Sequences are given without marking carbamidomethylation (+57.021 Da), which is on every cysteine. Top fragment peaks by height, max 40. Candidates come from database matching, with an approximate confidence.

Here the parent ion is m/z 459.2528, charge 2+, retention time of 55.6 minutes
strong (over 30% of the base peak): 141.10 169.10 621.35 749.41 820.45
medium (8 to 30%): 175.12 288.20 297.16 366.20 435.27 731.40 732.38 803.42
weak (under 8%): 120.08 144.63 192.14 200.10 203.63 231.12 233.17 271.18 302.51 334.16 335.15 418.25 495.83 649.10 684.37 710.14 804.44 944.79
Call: PAQWFLR
Est. probability: 99%
Other possibilities: nothing close
Modifications: none | Formula: C45H64N12O9 | Theoretical neutral mass: 916.4919 Da | Mass error: -1.0 ppm | Matched intensity: 89% | Bond coverage: 6 of 6 | Observed mass: 916.491 Da
Interpreted peaks:
imm. F 120.08
a2 141.10
b2 169.10
y1 175.12
int(AQ) 200.10
y2-NH3 271.18
y2 288.20
b3 297.16
int(WF) 334.16
y3-NH3 418.25
y3 435.27
y4 621.35
y5-NH3 732.38
y5 749.41
y6-NH3 803.42
y6 820.45

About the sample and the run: Species of origin: Homo sapiens. How were the ions fragmented? By HCD.